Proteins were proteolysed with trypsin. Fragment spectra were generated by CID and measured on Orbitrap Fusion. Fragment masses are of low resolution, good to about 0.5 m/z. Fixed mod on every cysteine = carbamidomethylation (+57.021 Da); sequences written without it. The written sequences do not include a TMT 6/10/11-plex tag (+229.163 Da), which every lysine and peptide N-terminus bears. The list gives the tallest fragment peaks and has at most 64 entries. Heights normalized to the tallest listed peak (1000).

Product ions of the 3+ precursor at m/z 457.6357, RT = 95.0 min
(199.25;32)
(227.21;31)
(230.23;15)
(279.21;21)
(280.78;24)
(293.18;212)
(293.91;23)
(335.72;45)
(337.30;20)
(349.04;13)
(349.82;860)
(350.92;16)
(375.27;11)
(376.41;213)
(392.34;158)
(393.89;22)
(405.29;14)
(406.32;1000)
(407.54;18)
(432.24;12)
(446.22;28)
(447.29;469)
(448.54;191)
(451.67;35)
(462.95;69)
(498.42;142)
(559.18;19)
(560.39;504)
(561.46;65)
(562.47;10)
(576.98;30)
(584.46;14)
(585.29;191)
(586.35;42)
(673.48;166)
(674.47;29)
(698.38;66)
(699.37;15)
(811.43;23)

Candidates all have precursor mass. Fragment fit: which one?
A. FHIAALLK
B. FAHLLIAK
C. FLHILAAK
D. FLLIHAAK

Option B: FAHLLIAK. The b and y ions that match come to 6 for A, 16 for B, 4 for C and 4 for D.

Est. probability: 99%
Matched peaks: b_5++ (406.32), b_4++ (349.82), y_3+ (560.39), y_2+ (447.29), y_1+ (376.41), b_3++ (293.18), b_3+ (585.29), y_4+ (673.48), b_7++ (498.42), b_6++ (462.95), b_4+ (698.38), y_3+ 13C (561.46), b_3+ 13C (586.35), prec-H2O+++ (451.67), y_4+ 13C (674.47), y_3++ (280.78), b_5+ (811.43), y_5++ (393.89), b_4+ 13C (699.37)